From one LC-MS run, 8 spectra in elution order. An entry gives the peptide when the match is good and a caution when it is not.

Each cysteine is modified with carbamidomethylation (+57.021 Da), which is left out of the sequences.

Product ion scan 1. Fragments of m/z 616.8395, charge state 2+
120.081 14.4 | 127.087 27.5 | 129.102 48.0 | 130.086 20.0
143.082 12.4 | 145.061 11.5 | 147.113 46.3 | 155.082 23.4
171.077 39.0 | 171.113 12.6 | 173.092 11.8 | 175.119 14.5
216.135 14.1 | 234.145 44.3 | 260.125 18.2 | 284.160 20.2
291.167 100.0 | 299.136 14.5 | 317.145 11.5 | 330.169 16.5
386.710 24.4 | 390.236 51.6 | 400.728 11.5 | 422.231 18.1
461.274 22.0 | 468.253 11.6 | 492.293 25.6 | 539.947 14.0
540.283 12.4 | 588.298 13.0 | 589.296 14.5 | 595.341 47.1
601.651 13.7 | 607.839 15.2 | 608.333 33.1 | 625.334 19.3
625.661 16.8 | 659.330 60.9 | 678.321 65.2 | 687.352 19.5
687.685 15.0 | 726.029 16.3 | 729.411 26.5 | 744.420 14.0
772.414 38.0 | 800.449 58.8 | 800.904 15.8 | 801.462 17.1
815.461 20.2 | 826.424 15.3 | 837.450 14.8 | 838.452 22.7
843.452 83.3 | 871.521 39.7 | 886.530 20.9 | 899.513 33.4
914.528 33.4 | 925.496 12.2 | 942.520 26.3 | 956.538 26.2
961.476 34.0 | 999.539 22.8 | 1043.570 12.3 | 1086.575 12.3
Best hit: none found
Observed mass: 1231.664 Da

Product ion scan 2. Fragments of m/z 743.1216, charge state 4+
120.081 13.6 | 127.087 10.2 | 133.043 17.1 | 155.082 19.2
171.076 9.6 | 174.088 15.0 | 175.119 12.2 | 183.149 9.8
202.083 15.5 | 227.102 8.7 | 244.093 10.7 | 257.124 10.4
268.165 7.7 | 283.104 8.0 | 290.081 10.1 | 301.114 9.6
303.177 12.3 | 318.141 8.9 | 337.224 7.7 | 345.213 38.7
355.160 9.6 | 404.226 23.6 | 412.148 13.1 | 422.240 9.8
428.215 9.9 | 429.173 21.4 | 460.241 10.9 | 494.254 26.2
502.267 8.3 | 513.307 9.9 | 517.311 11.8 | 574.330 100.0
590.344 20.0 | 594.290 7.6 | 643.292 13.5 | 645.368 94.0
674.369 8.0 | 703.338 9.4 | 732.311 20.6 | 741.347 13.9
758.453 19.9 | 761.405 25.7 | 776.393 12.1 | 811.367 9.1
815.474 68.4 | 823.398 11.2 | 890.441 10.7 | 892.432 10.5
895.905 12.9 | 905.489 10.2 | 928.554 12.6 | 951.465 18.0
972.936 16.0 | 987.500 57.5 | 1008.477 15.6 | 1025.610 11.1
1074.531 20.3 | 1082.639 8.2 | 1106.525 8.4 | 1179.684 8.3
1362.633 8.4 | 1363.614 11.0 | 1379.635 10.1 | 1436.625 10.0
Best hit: GDAGQP[+15.9949]GEKGPP[+15.9949]GAQGPP[+15.9949]GSPGPLGIAGLTGAR [0.55]
Observed mass: 2968.457 Da
Explained peaks:
- internal-GP-28, 127.087
- internal-GP, 155.082
- internal-P[+15.9949]G, 171.076
- y1, 175.119
- b3, 244.093
- internal-AGQ, 257.124
- internal-GPL, 268.165
- b4-18, 283.104
- b4, 301.114
- y3, 303.177
- internal-PP[+15.9949]GS, 355.160
- y4, 404.226
- b5-17, 412.148
- internal-PGPLG, 422.240
- internal-P[+15.9949]GEK, 428.215
- b5, 429.173
- y11^2, 513.307
- y5, 517.311
- y6, 574.330
- y13^2, 590.344
- y7, 645.368
- y8, 758.453
- y9, 815.474
- b20^2, 895.905
- y10, 928.554
- b22^2, 972.936
- y11, 1025.610
- y12, 1082.639
- b25^2, 1106.525
- y13, 1179.684

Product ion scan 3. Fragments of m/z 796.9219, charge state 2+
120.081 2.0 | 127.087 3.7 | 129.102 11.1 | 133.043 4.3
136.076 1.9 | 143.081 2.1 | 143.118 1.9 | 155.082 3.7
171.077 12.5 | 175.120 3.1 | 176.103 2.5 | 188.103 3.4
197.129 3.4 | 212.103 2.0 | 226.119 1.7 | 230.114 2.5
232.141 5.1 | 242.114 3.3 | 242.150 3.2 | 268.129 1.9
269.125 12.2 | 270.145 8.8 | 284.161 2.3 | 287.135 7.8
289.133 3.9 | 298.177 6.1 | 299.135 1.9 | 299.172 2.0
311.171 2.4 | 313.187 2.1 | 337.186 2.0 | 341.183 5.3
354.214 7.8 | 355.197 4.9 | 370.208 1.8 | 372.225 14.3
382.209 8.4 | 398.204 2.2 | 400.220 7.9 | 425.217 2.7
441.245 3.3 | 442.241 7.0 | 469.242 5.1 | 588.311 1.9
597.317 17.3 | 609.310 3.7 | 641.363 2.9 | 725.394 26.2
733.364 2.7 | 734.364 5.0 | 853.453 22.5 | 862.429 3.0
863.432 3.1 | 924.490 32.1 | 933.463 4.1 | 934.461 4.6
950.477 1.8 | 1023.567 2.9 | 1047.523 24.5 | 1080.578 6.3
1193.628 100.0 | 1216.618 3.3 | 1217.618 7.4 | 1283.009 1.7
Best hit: GATGLP[+15.9949]GVAGAP[+15.9949]GLP[+15.9949]GPR [0.70]
Observed mass: 1591.829 Da
Explained peaks:
- internal-GP-28, 127.087
- internal-P[+15.9949]G-28, 143.081
- internal-GP, 155.082
- internal-P[+15.9949]G, 171.077
- y1, 175.120
- b3-18, 212.103
- b3, 230.114
- internal-GAP[+15.9949], 242.114
- internal-P[+15.9949]GP, 268.129
- b4-18, 269.125
- internal-P[+15.9949]GV, 270.145
- internal-GLP[+15.9949], 284.161
- b4, 287.135
- internal-GAP[+15.9949]G, 299.135
- internal-VAGA, 299.172
- internal-GLP[+15.9949]G, 341.183
- internal-AP[+15.9949]GL, 355.197
- a5, 372.225
- b5-18, 382.209
- internal-P[+15.9949]GVAG, 398.204
- b5, 400.220
- y4-17, 425.217
- y4, 442.241
- internal-P[+15.9949]GVAGA, 469.242
- y13^2, 597.317
- y7, 725.394
- y9, 853.453
- y10, 924.490
- y11, 1023.567
- y12, 1080.578
- y13, 1193.628

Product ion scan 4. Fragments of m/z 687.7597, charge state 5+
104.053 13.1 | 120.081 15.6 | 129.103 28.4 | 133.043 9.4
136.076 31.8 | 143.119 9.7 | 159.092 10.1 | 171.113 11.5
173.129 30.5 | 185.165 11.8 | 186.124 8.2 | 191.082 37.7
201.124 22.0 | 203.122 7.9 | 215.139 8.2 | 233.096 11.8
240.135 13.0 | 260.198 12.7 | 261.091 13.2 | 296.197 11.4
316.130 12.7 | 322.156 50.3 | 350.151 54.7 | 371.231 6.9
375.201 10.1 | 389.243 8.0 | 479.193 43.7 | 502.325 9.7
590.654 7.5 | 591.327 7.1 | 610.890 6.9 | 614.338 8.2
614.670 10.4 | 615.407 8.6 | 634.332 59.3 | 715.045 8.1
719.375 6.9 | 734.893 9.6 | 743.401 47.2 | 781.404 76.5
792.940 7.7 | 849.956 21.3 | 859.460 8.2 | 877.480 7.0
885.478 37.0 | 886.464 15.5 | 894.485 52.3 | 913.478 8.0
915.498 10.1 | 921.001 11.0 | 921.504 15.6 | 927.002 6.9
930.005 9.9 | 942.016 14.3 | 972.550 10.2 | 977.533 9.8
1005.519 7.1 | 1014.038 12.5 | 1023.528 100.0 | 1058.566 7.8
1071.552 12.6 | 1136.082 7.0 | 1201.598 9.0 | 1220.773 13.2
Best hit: LGLSFNSITVMEN[+0.9840]GSLANVPHLRELHLDNNK at M+1 [0.90]
Calculated monoisotopic mass: 3432.7460 Da
Backbone bonds with an ion: 13 of 30
Observed mass: 3433.762 Da (M+1 peak)
Order not fixed by the main ion series: L1-G2, L3-S4, F5-S7, I8-V10, G14-S15, P20-D28, N29-K31
Explained peaks:
- immonium M, 104.053
- immonium F, 120.081
- y1-18, 129.103
- a2, 143.119
- b2, 171.113
- b4, 371.231
- y3, 375.201
- y15^3, 590.654
- b6-18, 614.338
- b7, 719.375
- y12-17^2, 734.893
- y12^2, 743.401
- y13^2, 792.940
- y14^2, 849.956
- y15^2, 885.478
- b9-18, 915.498
- y16^2, 942.016
- y18-17^2, 1005.519
- y18^2, 1014.038
- y19^2, 1071.552
- y20^2, 1136.082
- y21^2, 1201.598

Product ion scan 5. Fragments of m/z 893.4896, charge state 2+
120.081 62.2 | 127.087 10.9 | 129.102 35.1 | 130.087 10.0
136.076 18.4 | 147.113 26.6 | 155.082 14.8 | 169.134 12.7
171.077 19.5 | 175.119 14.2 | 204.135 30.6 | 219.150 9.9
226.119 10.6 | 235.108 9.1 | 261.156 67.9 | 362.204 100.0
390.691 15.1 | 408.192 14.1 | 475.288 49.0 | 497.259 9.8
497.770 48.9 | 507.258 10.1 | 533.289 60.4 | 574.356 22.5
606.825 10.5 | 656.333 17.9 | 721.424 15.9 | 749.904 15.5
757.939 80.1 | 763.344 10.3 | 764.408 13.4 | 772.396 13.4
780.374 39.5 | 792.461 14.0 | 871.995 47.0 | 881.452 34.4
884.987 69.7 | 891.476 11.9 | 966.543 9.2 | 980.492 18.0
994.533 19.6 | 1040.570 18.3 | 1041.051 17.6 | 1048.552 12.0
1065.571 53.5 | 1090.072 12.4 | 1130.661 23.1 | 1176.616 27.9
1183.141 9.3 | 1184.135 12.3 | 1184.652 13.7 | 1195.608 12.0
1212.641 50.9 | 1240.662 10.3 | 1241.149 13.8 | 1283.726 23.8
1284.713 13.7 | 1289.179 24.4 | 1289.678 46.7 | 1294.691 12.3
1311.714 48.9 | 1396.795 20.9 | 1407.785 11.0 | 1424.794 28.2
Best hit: [+43.0058]-LDERVPQIAFVITGGK [0.65]
Observed mass: 1784.965 Da
Explained peaks:
- immonium F, 120.081
- a1, 129.102
- y1-17, 130.087
- y1, 147.113
- y2, 204.135
- internal-PQ, 226.119
- y3, 261.156
- y4, 362.204
- y5, 475.288
- b8^2, 497.770
- b9^2, 533.289
- y6, 574.356
- b10^2, 606.825
- b5, 656.333
- y7, 721.424
- y14^2, 757.939
- y8, 792.461
- b7, 881.452
- prec-17^2, 884.987
- a8, 966.543
- b8, 994.533
- b9-17, 1048.552
- b9, 1065.571
- y11, 1130.661
- a10, 1184.652
- b10-17, 1195.608
- b10, 1212.641
- b11-17, 1294.691
- b11, 1311.714
- a12, 1396.795
- b12, 1424.794

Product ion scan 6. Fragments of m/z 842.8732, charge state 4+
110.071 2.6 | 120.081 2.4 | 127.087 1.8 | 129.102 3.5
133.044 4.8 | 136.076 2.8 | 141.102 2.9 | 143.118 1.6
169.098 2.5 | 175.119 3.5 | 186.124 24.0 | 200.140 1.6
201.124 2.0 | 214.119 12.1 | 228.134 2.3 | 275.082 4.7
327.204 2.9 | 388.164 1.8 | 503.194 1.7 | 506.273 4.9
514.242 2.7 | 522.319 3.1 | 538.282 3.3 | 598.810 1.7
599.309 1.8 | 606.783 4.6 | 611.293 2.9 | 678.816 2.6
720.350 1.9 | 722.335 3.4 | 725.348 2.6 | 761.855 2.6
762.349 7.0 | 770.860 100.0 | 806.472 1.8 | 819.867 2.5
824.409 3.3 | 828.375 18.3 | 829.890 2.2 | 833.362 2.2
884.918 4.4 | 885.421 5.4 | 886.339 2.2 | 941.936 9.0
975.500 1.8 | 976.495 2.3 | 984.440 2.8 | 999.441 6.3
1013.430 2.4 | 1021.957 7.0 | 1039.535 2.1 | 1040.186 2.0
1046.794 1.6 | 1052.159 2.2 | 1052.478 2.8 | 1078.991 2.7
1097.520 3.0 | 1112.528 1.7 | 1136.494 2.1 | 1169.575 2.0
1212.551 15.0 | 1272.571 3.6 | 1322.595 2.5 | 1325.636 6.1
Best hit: NVLTCHVCLDICNIDPSCGFGSWRPSFR at M+1 [0.50] / NVLTCHVCLDICN[+0.9840]IDPSCGFGSWRPSFR [0.30]
The 1 Da shift has two readings: isotope or deamidation.
Observed mass: 3367.464 Da (M+1 peak)
Explained peaks (top candidate):
- immonium H, 110.071
- immonium F, 120.081
- immonium C(cam), 133.044
- y1, 175.119
- a2, 186.124
- internal-NI-28, 200.140
- b2, 214.119
- internal-NI, 228.134
- internal-CN, 275.082
- b3, 327.204
- internal-ICN, 388.164
- internal-DICN, 503.194
- y4, 506.273
- y13^3, 514.242
- b10^2, 606.783
- y11^2, 678.816
- y12^2, 722.335
- b6, 725.348
- y13-18^2, 761.855
- y13-17^2, 762.349
- y13^2, 770.860
- y14-17^2, 819.867
- b7, 824.409
- y14^2, 828.375
- y15^2, 884.918
- y15^2 M+1, 885.421
- y16^2, 941.936
- b8, 984.440
- y17-17^2, 1013.430
- y17^2, 1021.957
- b9, 1097.520
- b10, 1212.551
- y21^2, 1272.571
- b11, 1325.636

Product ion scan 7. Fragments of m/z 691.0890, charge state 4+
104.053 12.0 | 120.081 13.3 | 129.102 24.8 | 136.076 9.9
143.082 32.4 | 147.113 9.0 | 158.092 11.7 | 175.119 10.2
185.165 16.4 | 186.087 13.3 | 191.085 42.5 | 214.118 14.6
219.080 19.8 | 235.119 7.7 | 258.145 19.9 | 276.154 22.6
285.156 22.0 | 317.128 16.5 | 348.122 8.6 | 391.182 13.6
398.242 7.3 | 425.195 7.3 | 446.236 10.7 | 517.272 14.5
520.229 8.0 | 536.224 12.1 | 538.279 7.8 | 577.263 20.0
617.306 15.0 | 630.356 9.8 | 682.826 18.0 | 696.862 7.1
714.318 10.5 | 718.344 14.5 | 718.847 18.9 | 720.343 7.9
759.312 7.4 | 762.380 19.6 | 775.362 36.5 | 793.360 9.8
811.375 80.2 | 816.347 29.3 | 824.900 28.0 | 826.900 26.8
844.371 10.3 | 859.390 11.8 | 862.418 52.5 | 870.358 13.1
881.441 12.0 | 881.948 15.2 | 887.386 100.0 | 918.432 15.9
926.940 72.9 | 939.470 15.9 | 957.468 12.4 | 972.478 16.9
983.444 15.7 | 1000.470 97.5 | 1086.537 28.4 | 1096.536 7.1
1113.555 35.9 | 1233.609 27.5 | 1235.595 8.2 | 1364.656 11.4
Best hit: [+43.0058]-DVERTDGALLVNAMFFKPHWDEK [0.70]
Observed mass: 2760.327 Da
Explained peaks:
- immonium M, 104.053
- immonium F, 120.081
- y1-18, 129.102
- y1, 147.113
- internal-NA-28, 158.092
- internal-NA, 186.087
- internal-VN, 214.118
- internal-PH, 235.119
- y2-18, 258.145
- y2, 276.154
- internal-VNA, 285.156
- internal-NAM, 317.128
- y3, 391.182
- internal-LVNA, 398.242
- internal-PHWD, 536.224
- y4, 577.263
- y9^2, 617.306
- y10^2, 682.826
- y5, 714.318
- y11^2, 718.344
- y11^2 M+1, 718.847
- y12^2, 775.362
- y6-18, 793.360
- y6, 811.375
- b7, 816.347
- y13^2, 824.900
- a8, 859.390
- b8-17, 870.358
- y14^2, 881.441
- y14^2 M+1, 881.948
- b8, 887.386
- y7, 939.470
- a9, 972.478
- b9-17, 983.444
- b9, 1000.470
- y8, 1086.537
- b10-17, 1096.536
- b10, 1113.555
- y9, 1233.609
- y10, 1364.656

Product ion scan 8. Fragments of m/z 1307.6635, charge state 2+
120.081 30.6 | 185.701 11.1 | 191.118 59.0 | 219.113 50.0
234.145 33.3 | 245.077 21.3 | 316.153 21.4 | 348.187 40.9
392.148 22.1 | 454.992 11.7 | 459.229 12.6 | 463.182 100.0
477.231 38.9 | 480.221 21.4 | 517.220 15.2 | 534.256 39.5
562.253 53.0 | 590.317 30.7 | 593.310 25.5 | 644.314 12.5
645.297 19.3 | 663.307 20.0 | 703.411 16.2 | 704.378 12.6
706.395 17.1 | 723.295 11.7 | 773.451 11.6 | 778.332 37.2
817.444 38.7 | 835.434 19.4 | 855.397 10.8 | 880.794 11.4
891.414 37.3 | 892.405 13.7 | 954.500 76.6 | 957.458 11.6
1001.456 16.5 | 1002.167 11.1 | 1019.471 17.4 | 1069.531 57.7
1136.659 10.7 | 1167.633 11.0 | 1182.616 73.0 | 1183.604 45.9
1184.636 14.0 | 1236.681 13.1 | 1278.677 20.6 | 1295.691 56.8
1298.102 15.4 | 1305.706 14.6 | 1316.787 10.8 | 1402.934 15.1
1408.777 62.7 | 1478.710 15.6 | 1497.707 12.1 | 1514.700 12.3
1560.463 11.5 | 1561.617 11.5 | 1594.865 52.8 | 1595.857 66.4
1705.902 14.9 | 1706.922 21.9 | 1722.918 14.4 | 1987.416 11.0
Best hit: AFEN[+0.9840]VTDLQWLILDHNLLENSK at M+1 [0.90]
Calculated monoisotopic mass: 2612.3122 Da
Backbone bonds with an ion: 18 of 21
Observed mass: 2613.312 Da (M+1 peak)
Order not fixed by the main ion series: A1-F2, E3-N4, S21-K22
Explained peaks:
- immonium F, 120.081
- a2, 191.118
- b2, 219.113
- y2, 234.145
- internal-EN[+0.9840], 245.077
- internal-N[+0.9840]VT, 316.153
- y3, 348.187
- internal-FEN[+0.9840], 392.148
- b4, 463.182
- y4, 477.231
- internal-LDHN, 480.221
- a5, 534.256
- b5, 562.253
- y5, 590.317
- b6-18, 645.297
- b6, 663.307
- y6, 703.411
- b7, 778.332
- y7, 817.444
- b8, 891.414
- y8, 954.500
- b9-18, 1001.456
- b9, 1019.471
- y9, 1069.531
- y10, 1182.616
- y11-17, 1278.677
- y11, 1295.691
- y12, 1408.777
- y13, 1594.865
- y13 M+1, 1595.857
- y14-17, 1705.902
- y14, 1722.918

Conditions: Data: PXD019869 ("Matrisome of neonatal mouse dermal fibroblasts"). The sample material stems from Mus musculus. Sample details: material: extracellular matrix deposited by neonatal dermal fibroblasts; genotype: wild type; extract: decellularized matrix, urea solubilized, deglycosylated, Lys-C/trypsin digest. Digestion of the proteins employed trypsin. Acquired on LTQ Orbitrap Velos.